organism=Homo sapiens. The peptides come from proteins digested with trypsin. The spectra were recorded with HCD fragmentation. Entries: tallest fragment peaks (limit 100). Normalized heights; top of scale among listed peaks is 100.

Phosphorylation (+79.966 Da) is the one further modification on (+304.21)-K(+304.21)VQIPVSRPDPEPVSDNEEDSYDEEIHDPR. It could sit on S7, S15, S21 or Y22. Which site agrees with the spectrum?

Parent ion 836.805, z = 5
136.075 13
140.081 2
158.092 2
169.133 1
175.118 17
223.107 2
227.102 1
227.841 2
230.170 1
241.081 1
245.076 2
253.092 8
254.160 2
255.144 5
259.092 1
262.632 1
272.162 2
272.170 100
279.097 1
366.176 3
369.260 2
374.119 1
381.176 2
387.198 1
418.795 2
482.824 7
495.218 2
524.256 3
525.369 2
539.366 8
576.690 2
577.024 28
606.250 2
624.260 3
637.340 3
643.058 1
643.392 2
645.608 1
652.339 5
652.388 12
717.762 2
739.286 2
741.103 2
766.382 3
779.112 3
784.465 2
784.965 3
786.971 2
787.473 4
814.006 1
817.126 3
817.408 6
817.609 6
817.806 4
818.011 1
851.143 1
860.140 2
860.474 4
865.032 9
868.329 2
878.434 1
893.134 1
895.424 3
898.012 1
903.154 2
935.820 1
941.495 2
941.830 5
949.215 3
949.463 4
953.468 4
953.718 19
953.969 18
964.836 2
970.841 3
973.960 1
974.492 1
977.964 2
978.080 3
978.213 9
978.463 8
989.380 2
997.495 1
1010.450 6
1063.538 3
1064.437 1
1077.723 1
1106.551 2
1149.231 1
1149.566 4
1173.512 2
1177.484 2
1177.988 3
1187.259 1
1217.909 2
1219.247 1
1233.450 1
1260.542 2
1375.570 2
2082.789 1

Localized to S15: (+304.21)-K(+304.21)VQIPVSRPDPEPVS(+79.97)DNEEDSYDEEIHDPR. Modification at S15 explains b19+++ at 935.820, y10 at 1260.542 and y11 at 1375.570; modification at S21 does not. A modification at S15 accounts for y9 at 1173.512, y10 at 1260.542 and y11 at 1375.570, whereas one at Y22 does not. Modification at S15 explains b10+++ at 577.024, b12+++ at 652.388 and b10++ at 865.032; modification at S7 does not.

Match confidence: near certain
Explained peaks: 175.118 y1, 272.170 y2, 387.198 y3, 524.256 y4, 262.632 y4++, 637.340 y5, 766.382 y6, 895.424 y7, 1010.450 y8, 1173.512 y9, 1260.542 y10, 1375.570 y11, 369.260 b1++, 418.795 b2++, 482.824 b3++, 1077.723 b4, 539.366 b4++, 865.032 b10++, 577.024 b10+++, 978.080 b12++, 652.388 b12+++, 717.762 b14+++, 935.820 b19+++, 158.092 y1-NH3, 254.160 y2-H2O, 255.144 y2-NH3, 1064.437 y18-H3PO4++, 1177.484 y20-H3PO4++, 227.102 internal PE, 241.081 internal EE-H2O, 245.076 internal ED, 253.092 internal HD, 259.092 internal EE, 279.097 internal YD, 366.176 internal IHD, 374.119 internal EED, 495.218 internal EIHD, 652.339 internal PVSRPD, 136.075 imm(Y), 1177.988 y20-H3PO4++ iso1